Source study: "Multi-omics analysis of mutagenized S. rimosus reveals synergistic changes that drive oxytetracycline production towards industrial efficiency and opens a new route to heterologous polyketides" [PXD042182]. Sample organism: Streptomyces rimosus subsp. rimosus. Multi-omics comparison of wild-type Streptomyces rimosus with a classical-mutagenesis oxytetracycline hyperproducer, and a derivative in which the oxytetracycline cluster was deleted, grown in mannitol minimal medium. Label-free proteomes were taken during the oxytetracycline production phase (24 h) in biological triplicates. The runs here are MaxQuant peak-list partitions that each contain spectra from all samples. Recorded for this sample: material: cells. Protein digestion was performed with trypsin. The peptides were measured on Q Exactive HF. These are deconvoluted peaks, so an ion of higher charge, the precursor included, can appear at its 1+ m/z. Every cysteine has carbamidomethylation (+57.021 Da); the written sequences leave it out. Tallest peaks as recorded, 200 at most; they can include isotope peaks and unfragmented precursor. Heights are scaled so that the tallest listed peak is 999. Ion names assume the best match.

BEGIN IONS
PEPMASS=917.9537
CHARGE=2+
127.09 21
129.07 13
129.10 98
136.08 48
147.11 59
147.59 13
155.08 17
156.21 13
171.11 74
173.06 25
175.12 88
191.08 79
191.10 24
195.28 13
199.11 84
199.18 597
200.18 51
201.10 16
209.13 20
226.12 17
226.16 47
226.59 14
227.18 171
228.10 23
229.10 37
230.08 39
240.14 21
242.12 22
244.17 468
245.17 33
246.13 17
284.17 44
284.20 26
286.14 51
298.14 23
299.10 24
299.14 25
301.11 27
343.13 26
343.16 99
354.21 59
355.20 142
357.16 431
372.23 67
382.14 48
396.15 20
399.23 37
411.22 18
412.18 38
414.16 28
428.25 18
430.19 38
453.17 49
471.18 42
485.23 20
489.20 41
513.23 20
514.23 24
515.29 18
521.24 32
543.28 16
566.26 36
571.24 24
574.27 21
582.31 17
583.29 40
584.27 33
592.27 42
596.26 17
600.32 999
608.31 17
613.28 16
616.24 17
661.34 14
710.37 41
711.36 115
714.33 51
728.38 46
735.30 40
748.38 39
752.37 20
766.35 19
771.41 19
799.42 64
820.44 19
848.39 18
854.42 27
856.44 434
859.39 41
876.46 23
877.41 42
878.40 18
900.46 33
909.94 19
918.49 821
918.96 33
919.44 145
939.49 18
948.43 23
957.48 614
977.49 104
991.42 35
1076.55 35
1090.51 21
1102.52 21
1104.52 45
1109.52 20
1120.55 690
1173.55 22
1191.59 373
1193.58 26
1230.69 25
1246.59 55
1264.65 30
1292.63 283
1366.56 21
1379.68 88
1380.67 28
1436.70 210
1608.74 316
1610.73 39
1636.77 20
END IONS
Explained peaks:
* 147.11 = y1 +K
* 244.17 = y2 +P
* 372.23 = y3 +Q
* 600.32 = y5 +PM
* 728.38 = y6 +Q
* 799.42 = y7 +A
* 856.44 = y8 +G
* 957.48 = y9 +T
* 1120.55 = y10 +Y
* 1191.59 = y11 +A
* 1292.63 = y12 +T
* 1379.68 = y13 +S
* 1436.70 = y14 +G
* 1608.74 = y16 +GD
* 227.18 = b2 +LI
* 284.20 = b3 +G
* 399.23 = b4 +D
* 543.28 = b6 +GS
* 129.10 = y1-H2O
* 226.16 = y2-H2O
* 354.21 = y3-H2O
* 355.20 = y3-NH3
* 583.29 = y5-NH3
* 711.36 = y6-NH3
* 939.49 = y9-H2O
* 199.18 = a2
* 129.07 = int(GA)
* 171.11 = int(IG)
* 173.06 = int(GD)
* 201.10 = int(PM-CO)
* 226.12 = int(QP)
* 229.10 = int(PM)
* 230.08 = int(GDG)
* 286.14 = int(IGD)
* 343.16 = int(IGDG)
* 357.16 = int(QPM)
* 136.08 = immonium Y
* 200.18 = a2 13C
* 245.17 = y2 13C
Plausible peptides: {"LIGDGSTAYTGAQPMQPK": "99%"}
Elemental formula: C79H127N21O27S | Calculated mass: 1833.8931 Da | Matched intensity: 67% | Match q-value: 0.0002 | Measured neutral mass: 1833.893 Da | Order not shown by the fragments: P14-M15